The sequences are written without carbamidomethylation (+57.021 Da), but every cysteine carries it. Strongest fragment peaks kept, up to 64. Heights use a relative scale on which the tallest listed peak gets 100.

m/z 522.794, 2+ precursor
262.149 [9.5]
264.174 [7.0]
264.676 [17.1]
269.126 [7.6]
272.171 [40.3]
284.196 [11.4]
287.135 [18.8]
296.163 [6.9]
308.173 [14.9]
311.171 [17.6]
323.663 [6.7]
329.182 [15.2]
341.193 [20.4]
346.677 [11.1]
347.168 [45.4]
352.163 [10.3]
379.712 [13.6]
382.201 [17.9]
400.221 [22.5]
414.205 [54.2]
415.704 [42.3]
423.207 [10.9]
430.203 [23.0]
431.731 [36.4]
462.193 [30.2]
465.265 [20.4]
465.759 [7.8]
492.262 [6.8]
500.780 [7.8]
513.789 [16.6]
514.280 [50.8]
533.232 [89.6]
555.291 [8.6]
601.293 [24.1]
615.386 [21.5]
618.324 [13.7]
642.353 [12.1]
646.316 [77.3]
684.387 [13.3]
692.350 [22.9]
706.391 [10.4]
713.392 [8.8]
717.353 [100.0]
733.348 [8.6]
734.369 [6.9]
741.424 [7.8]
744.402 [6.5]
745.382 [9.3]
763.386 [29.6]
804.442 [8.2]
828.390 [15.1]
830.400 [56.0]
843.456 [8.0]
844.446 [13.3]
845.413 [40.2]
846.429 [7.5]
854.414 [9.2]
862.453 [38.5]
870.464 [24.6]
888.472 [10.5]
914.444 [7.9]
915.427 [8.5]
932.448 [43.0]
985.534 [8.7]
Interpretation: RTGDVLVER (good)
Molecular formula: C43H77N15O15 | Monoisotopic mass: 1043.5724 Da | Explained intensity: 13% | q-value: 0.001 | Source protein: Response regulator (MXAN_6627, Q1CXX8) | Organism: Myxococcus xanthus | Measured neutral mass: 1043.573 Da | Residues whose order the peaks leave open: T2-D4, V5-L6
Annotation:
* 287.135 = y2-NH3
* 430.203 = b4
* 513.789 = parent-H2O^2+
* 514.280 = parent-NH3^2+
* 615.386 = y5
* 642.353 = b6
* 741.424 = b7
* 870.464 = b8
* 888.472 = y8

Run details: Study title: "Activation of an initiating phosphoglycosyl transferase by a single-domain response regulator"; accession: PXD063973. Material from Myxococcus xanthus DK 1622 was analysed. Digestion was done with trypsin. For these measurements the instrument was Orbitrap Exploris 480 and fragmentation was done by HCD.